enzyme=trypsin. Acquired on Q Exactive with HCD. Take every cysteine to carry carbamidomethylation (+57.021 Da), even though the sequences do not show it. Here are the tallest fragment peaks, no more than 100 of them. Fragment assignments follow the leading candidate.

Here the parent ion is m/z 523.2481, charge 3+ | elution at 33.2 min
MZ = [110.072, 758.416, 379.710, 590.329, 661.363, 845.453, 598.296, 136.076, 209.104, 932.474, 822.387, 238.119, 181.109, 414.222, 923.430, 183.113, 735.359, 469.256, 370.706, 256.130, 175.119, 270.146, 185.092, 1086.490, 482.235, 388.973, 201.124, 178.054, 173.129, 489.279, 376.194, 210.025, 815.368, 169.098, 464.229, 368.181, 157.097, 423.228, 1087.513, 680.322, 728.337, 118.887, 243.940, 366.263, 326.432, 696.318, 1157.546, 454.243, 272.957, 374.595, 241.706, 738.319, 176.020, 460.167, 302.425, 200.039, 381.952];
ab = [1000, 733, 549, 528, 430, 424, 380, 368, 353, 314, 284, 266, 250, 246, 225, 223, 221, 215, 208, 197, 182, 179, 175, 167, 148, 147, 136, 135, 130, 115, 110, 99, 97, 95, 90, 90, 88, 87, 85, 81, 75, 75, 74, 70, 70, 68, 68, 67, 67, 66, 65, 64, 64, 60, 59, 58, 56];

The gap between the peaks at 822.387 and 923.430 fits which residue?
Gap: 101.043 | Match: threonine (T) | Residue mass: 101.048

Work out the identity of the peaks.
175.119 (y1), 469.256 (y3), 598.296 (y4), 735.359 (y5), 368.181 (y5(2+)), 822.387 (y6), 923.430 (y7), 1086.490 (y8), 1157.546 (y9), 680.322 (y11(2+)), 209.104 (b2), 482.235 (b5), 464.229 (b5-H2O), 728.337 (b7-H2O), 815.368 (b8-H2O), 181.109 (a2), 454.243 (a5), 110.072 (immonium H), 136.076 (immonium Y)

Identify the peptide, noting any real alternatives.
HATTAYTSHEFFR
Confidence: 99%
Competing matches: none

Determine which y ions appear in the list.
y1, y3, y4, y5, y6, y7, y8, y9 and y11.

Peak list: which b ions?
b2 and b5.

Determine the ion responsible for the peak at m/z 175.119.
The peak at m/z 175.119 is y1: the last residue (R), charge 1+.